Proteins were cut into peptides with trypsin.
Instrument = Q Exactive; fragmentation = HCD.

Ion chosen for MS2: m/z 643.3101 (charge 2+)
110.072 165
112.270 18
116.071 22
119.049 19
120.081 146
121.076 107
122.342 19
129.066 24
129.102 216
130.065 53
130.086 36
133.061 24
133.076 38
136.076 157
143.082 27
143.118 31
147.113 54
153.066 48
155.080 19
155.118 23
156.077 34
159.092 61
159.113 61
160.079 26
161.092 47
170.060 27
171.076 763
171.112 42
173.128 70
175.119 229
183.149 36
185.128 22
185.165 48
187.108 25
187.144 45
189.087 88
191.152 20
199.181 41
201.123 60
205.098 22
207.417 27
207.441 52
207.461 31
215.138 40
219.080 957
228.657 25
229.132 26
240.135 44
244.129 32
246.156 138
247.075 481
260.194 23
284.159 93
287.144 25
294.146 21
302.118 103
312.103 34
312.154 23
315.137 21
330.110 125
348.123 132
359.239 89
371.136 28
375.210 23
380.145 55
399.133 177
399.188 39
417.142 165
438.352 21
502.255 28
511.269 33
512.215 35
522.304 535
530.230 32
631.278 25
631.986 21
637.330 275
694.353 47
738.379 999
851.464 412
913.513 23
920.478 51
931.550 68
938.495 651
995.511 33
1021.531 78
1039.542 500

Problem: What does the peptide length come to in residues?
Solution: Residue count: 11.

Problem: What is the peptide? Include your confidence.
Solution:
  DMTSLTDYIAR [secure, 99%]

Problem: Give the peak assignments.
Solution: 738.379: y6, 219.080: a2, 171.076: internal TS-18, 938.495: y8, 522.304: y4, 1039.542: y9, 247.075: b2, 851.464: y7, 637.330: y5, 175.119: y1, 417.142: b4-18, 136.076: immonium Y, 246.156: y2, 348.123: b3, 330.110: b3-18, 359.239: y3, 189.087: internal TS, 1021.531: y9-18, 173.128: internal SL-28, 201.123: internal SL, 380.145: internal TDY, 920.478: y8-18, 161.092: internal TS-28, 187.144: internal LT-28, 215.138: internal LT, 511.269: y9-18^2+, 530.230: b5-18, 229.132: y2-17, 631.278: b6-18, 185.128: internal IA